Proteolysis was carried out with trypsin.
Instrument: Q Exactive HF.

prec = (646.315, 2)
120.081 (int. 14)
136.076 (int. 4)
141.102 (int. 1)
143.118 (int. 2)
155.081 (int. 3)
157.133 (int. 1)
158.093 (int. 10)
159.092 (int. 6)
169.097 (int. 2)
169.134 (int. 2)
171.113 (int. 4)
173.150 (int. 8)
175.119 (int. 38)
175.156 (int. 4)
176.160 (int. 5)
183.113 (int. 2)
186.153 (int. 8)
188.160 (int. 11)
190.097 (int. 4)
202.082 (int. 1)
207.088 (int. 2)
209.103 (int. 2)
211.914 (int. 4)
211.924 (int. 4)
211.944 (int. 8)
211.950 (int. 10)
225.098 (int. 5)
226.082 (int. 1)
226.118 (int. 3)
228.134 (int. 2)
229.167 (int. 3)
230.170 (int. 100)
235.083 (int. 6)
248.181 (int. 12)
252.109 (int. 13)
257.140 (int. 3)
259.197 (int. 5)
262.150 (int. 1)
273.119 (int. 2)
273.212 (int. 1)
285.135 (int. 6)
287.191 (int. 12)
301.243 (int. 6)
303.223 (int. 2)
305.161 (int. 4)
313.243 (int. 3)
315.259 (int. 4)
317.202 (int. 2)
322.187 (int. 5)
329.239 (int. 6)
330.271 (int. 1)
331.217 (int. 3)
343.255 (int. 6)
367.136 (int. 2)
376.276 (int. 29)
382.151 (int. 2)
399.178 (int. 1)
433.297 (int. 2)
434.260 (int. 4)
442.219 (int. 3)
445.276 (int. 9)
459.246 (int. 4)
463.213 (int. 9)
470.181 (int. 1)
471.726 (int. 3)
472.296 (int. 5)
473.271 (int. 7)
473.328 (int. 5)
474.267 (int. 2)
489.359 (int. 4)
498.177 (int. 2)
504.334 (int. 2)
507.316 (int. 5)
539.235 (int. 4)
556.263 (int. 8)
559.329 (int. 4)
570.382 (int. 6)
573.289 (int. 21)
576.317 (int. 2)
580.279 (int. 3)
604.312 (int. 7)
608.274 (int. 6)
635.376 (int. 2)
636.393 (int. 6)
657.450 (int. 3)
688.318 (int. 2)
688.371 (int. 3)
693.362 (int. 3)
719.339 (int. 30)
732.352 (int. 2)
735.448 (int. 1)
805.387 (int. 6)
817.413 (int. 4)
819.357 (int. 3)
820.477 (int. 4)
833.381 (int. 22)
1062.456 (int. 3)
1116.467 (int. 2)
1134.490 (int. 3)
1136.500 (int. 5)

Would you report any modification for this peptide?
Yes: a TMT 6/10/11-plex tag on the N-terminus.

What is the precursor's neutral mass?
1290.615 Da, where the mass equals 2 times (m/z − 1.00728).

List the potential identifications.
{"[+229.1629]-GWMDNHFR": "firm"}

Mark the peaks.
120.081	Imm-F
158.093	y1-17
159.092	Imm-W
175.119	y1
230.170	cleaved tag
259.197	a1
287.191	b1
305.161	y2-17
322.187	y2
367.136	int. DNH
399.178	int. NHF
442.219	y3-17
445.276	a2
459.246	y3
473.271	b2
498.177	int. MDNH
556.263	y4-17
573.289	y4
576.317	a3
604.312	b3
688.318	y5
719.339	b4
805.387	a5
819.357	y6
833.381	b5

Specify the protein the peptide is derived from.
Apolipoprotein C-III (Apoc3, P33622), residues 61 to 68.

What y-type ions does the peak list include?
y1, y2, y3, y4, y5 and y6.

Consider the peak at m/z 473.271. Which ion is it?
At m/z 473.271: b2, corresponding to the first 2 residues (GW), charge 1+.

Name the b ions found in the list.
b1, b2, b3, b4 and b5.